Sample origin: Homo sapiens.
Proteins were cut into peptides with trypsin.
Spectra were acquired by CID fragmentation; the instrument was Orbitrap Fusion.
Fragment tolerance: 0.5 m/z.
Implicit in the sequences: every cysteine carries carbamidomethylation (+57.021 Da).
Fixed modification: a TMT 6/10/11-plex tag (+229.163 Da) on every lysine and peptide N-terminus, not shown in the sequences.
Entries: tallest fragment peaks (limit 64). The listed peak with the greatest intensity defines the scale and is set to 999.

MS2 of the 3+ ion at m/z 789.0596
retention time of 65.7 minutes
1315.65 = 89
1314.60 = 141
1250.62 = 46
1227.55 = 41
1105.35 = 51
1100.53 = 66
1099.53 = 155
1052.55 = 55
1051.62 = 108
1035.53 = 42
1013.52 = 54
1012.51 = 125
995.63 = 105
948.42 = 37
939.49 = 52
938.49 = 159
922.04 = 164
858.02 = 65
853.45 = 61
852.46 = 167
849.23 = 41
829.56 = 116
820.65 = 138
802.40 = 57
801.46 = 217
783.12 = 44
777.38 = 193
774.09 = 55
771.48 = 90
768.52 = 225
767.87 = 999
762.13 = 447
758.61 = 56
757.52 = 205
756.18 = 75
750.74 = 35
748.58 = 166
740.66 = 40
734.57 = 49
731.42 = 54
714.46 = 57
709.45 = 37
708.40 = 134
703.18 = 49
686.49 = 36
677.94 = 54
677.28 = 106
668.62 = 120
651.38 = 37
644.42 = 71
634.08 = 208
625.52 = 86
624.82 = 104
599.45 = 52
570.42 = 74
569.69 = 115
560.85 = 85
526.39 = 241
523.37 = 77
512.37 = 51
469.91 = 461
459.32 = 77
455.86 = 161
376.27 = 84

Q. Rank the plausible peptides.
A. QQISDHISQSCGSGQM(ox)K [near certain]

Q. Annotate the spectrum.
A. 469.91 [b6++], 526.39 [b7++], 801.46 [b5], 634.08 [b9++], 757.52 [b11++], 852.46 [y6], 748.58 [b11-H2O++], 922.04 [b15++], 938.49 [b6], 1099.53 [y8], 1314.60 [y10], 820.65 [b13-H2O++], 708.40 [y4], 1012.51 [y7], 829.56 [b13++], 569.69 [b8++], 1051.62 [b7], 677.28 [b10++], 995.63 [b16++ or y16-H2O++], 624.82 [b9-H2O++], 1315.65 [y10 isotope], 560.85 [b8-H2O++ or y13+++], 376.27 [y1], 523.37 [y2], 1100.53 [y8 isotope], 858.02 [b14++], 853.45 [y6 isotope], 714.46 [y11++], 802.40 [b5 isotope], 1052.55 [b7 isotope], 1013.52 [y7 isotope], 939.49 [b6 isotope], 599.45 [b3], 1227.55 [y9], 651.38 [y3], 709.45 [y4 isotope], 686.49 [b4]

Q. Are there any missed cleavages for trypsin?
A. Missed cleavages: none.

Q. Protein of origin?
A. Interleukin-6 receptor subunit beta (IL6ST, P40189), residues 850 to 866.

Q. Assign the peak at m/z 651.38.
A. The signal at m/z 651.38 is annotated y3: the last 3 residues (QMK), charge 1+.

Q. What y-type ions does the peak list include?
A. y1, y2, y3, y4, y6, y7, y8, y9, y10 and y11.